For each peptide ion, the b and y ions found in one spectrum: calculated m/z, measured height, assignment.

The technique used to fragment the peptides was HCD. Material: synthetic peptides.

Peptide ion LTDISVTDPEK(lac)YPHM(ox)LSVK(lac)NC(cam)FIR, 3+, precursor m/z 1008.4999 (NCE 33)
175.119 [43%] = y1
215.139 [27%] = b2
288.203 [5%] = y2
330.166 [100%] = b3
1058.019 [71%] = b18(2+)

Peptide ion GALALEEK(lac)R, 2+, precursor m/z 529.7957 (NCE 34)
129.066 [5%] = b2
175.119 [15%] = y1
242.150 [56%] = b3
313.187 [22%] = b4
373.706 [7%] = y5(2+)
375.235 [22%] = y2
426.271 [2%] = b5
504.278 [28%] = y3
633.320 [64%] = y4
746.404 [100%] = y5
817.441 [90%] = y6
930.525 [12%] = y7

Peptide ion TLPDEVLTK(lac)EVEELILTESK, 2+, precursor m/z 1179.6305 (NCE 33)
147.113 [39%] = y1
215.139 [54%] = b2
234.145 [66%] = y2
363.187 [22%] = y3
464.235 [90%] = y4
577.319 [100%] = y5
690.403 [48%] = y6
803.487 [27%] = y7
1061.573 [50%] = y9
1160.641 [30%] = y10
1289.683 [63%] = y11
1489.800 [29%] = y12
1590.847 [49%] = y13
1703.931 [38%] = y14

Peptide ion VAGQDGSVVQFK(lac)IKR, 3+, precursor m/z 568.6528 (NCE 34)
171.113 [60%] = b2
175.119 [84%] = y1
228.134 [16%] = b3
303.214 [21%] = y2
416.298 [22%] = y3
495.808 [39%] = y7(2+)
588.859 [10%] = y9(2+)
616.414 [23%] = y4
617.369 [46%] = y10(2+)
674.883 [33%] = y11(2+)
763.482 [50%] = y5
767.423 [42%] = y13(2+)
802.941 [38%] = y14(2+)
891.541 [94%] = y6
990.609 [100%] = y7
1089.678 [32%] = y8
1176.710 [13%] = y9
1233.731 [24%] = y10
1348.758 [32%] = y11

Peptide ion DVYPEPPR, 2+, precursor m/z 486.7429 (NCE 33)
175.119 [12%] = y1
215.103 [22%] = b2
272.172 [2%] = y2
298.164 [45%] = y5(2+)
369.224 [82%] = y3
378.166 [1%] = b3
379.695 [7%] = y6(2+)
498.267 [12%] = y4
595.320 [100%] = y5
758.383 [22%] = y6

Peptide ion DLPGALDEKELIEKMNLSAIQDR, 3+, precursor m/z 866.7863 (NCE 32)
175.119 [41%] = y1
229.118 [6%] = b2
290.146 [17%] = y2
326.171 [3%] = b3
418.204 [49%] = y3
454.230 [4%] = b5
531.289 [45%] = y4
602.326 [42%] = y5
647.848 [1%] = b12(2+)
682.341 [1%] = b7
689.358 [83%] = y6
709.377 [3%] = y12(2+)
802.442 [34%] = y7
811.383 [1%] = b8
830.440 [6%] = y14(2+)
916.485 [75%] = y8
939.478 [29%] = b9
955.501 [2%] = b17(2+)
1016.523 [3%] = y17(2+)
1034.535 [1%] = b19(2+)
1047.525 [100%] = y9
1108.583 [1%] = y19(2+)
1175.620 [1%] = y10
1181.605 [2%] = b11
1294.689 [1%] = b12
1417.747 [1%] = y12
1423.731 [1%] = b13
1659.873 [11%] = y14

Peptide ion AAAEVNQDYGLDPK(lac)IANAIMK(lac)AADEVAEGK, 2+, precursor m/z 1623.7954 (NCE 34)
343.161 [74%] = b4
404.214 [100%] = y4
632.325 [90%] = y6
747.352 [71%] = y7
818.389 [60%] = y8
889.426 [81%] = y9
1089.542 [76%] = y10

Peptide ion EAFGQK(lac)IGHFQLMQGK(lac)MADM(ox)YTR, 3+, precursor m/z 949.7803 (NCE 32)
175.119 [76%] = y1
201.087 [94%] = b2
220.119 [3%] = y3(2+)
276.167 [26%] = y2
405.177 [32%] = b4
439.230 [39%] = y3
452.189 [11%] = y7(2+)
520.762 [4%] = b9(2+)
552.247 [35%] = y8(2+)
586.265 [64%] = y4
594.296 [5%] = b10(2+)
644.787 [11%] = y10(2+)
658.325 [46%] = b11(2+)
701.292 [63%] = y5
710.307 [11%] = y11(2+)
733.352 [18%] = b6
772.329 [100%] = y6
844.417 [13%] = b14(2+)
846.436 [16%] = b7
903.370 [94%] = y7
972.942 [6%] = y15(2+)
1001.453 [10%] = y16(2+)
1038.506 [4%] = b17(2+)
1040.516 [22%] = b9
1057.995 [32%] = y17(2+)
1103.486 [40%] = y8
1131.538 [11%] = b19(2+)
1158.053 [14%] = y18(2+)
1160.507 [73%] = y9
1187.584 [5%] = b10
1205.055 [4%] = b20(2+)
1250.593 [4%] = y20(2+)
1286.587 [6%] = b21(2+)
1288.566 [63%] = y10
1315.643 [21%] = b11
1359.646 [2%] = y22(2+)
1419.607 [41%] = y11
1428.727 [6%] = b12
1532.691 [4%] = y12
1559.767 [6%] = b13
1660.749 [3%] = y13
1744.848 [12%] = b15

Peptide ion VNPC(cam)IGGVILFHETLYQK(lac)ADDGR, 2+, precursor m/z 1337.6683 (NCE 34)
175.119 [52%] = y1
214.119 [52%] = b2
232.140 [100%] = y2
347.167 [63%] = y3
533.231 [31%] = y5
641.308 [44%] = b6
733.348 [33%] = y6
861.406 [28%] = y7
1238.601 [35%] = y10
1367.644 [64%] = y11
1504.703 [96%] = y12
1651.771 [64%] = y13
1764.855 [54%] = y14
1877.939 [45%] = y15

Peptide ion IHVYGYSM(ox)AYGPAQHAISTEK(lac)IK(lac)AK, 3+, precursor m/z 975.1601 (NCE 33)
147.113 [7%] = y1
218.150 [6%] = y2
251.150 [100%] = b2
350.219 [56%] = b3
418.266 [28%] = y3
513.282 [4%] = b4
531.350 [7%] = y4
731.466 [8%] = y5
733.367 [4%] = b6
833.462 [6%] = y14(2+)
860.509 [4%] = y6
861.973 [6%] = y15(2+)
961.556 [6%] = y7
979.023 [3%] = y17(2+)
1038.471 [4%] = b9
1048.589 [20%] = y8
1096.057 [5%] = y19(2+)
1161.672 [14%] = y9
1201.535 [5%] = b10
1206.099 [6%] = y21(2+)
1232.710 [14%] = y10
1258.556 [5%] = b11
1287.631 [11%] = y22(2+)
1337.165 [5%] = y23(2+)
1369.769 [13%] = y11
1497.827 [4%] = y12
1665.917 [6%] = y14
1722.938 [8%] = y15

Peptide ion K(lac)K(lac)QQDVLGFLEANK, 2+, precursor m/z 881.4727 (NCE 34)
147.113 [19%] = y1
261.156 [34%] = y2
332.193 [52%] = y3
401.239 [100%] = b2
461.235 [44%] = y4
492.772 [3%] = b7(2+)
521.282 [8%] = b8(2+)
529.298 [41%] = b3
553.298 [4%] = y10(2+)
574.320 [40%] = y5
617.327 [2%] = y11(2+)
657.357 [7%] = b4
721.388 [19%] = y6
772.384 [21%] = b5
778.409 [83%] = y7
871.452 [12%] = b6
891.493 [55%] = y8
984.536 [5%] = b7
990.562 [24%] = y9
1041.557 [6%] = b8
1105.589 [39%] = y10
1188.626 [6%] = b9
1233.647 [31%] = y11
1361.706 [42%] = y12
1561.822 [10%] = y13

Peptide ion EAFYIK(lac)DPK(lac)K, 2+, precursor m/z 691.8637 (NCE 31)
147.113 [100%] = y1
201.087 [20%] = b2
347.229 [6%] = y2
348.155 [10%] = b3
436.758 [6%] = y6(2+)
444.282 [35%] = y3
511.219 [3%] = b4
518.290 [6%] = y7(2+)
559.309 [10%] = y4
627.342 [2%] = y9(2+)
759.425 [24%] = y5
824.419 [1%] = b6
872.509 [14%] = y6
1035.572 [11%] = y7
1182.641 [5%] = y8